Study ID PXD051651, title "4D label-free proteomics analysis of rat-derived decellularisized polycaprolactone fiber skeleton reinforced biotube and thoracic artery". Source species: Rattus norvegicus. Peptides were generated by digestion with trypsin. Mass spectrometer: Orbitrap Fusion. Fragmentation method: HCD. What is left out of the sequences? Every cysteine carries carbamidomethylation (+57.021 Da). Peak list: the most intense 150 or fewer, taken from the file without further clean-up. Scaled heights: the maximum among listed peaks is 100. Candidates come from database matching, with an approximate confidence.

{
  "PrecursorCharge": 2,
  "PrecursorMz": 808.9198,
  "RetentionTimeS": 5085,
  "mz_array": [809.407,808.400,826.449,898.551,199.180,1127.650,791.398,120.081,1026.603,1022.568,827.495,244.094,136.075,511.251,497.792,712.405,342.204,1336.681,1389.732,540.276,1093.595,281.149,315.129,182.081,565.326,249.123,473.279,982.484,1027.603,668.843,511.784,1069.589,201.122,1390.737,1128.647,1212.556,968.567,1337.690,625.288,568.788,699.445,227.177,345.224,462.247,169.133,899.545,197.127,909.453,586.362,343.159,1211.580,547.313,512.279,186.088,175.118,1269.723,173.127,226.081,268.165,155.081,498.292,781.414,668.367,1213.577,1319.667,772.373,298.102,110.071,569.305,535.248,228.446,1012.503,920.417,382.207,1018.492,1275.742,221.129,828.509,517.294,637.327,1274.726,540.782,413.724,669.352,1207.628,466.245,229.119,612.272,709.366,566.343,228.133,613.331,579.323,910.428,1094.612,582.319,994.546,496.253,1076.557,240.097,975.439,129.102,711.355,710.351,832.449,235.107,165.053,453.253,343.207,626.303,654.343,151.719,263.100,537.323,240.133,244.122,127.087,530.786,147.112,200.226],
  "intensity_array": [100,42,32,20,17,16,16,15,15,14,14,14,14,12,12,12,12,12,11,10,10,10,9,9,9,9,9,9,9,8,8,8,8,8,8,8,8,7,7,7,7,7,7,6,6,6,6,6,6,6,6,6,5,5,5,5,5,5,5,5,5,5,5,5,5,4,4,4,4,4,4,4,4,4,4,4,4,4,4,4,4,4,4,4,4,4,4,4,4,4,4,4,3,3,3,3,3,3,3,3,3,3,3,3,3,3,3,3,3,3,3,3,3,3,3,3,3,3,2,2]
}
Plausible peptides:
  VTGPPIFNPVANEVY	firm, 99%
Elemental formula: C76H113N17O22 | Precursor mass error: +0.3 ppm | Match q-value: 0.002 | Source protein: Cation-independent mannose-6-phosphate receptor (Igf2r, G3V824) | Taxon: Rattus norvegicus | Neutral mass: 1615.825 Da | Termini: one end was not made by the enzyme | Order not shown by the fragments: V1-T2, G3-I6, P9-V10
Peak identities: {"120.081": "imm. F", "136.075": "imm. Y", "173.127": "a2", "182.081": "y1", "201.122": "b2", "240.133": "b3-H2O", "268.165": "internal PVA", "281.149": "y2", "315.129": "internal ANE", "343.159": "internal NEV", "382.207": "internal NPVA", "511.251": "internal PVANE", "547.313": "b6-H2O", "565.326": "b6", "569.305": "internal PPIFN", "712.405": "b7", "791.398": "y7", "826.449": "b8", "1022.568": "b10", "1076.557": "b11-NH3", "1093.595": "b11", "1207.628": "b12", "1319.667": "b13-NH3", "1336.681": "b13", "1337.690": "b13 13C"}